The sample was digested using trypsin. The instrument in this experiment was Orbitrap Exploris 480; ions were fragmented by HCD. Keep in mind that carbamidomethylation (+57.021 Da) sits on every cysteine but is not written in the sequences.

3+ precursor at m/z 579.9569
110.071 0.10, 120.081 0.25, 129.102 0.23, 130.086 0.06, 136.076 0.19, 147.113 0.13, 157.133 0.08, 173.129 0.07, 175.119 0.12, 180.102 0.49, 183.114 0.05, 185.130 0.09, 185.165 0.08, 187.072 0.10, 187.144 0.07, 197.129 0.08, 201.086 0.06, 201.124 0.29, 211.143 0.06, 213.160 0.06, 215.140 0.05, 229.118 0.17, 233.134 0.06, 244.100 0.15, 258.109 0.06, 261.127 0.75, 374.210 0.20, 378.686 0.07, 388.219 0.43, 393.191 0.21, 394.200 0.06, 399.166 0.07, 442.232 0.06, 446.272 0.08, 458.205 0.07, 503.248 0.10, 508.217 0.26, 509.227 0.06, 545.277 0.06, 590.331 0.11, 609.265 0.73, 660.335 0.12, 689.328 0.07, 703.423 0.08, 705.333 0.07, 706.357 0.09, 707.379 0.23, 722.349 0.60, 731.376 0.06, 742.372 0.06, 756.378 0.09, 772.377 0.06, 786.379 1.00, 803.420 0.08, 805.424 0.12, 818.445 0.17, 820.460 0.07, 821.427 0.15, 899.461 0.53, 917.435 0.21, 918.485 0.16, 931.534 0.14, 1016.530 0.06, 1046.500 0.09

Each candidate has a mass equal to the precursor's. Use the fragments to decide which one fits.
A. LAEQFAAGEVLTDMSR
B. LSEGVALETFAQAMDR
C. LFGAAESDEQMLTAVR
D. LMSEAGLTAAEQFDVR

Pick A, LAEQFAAGEVLTDMSR. In terms of matched b and y ions, the counts are 10 for A, 2 for B, 3 for C and 1 for D.

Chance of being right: 0.99
Marked peaks: 609.265 (y5) | 722.349 (y6) | 508.217 (y4) | 120.081 (imm. F) | 393.191 (y3) | 917.435 (b9) | 660.335 (b6) | 175.119 (y1) | 185.130 (b2) | 157.133 (a2) | 731.376 (b7) | 442.232 (b4) | 258.109 (internal AGE)
Probable co-eluting peptide: IM[Oxidation]LPWDPSGK, charge 2, m/z 580.30; its peaks: 147.113 (y1) | 261.127 (b2) | 374.210 (b3) | 388.219 (y4) | 503.248 (y5) | 689.328 (y6) | 786.379 (y7) | 899.461 (y8) | 1046.500 (y9)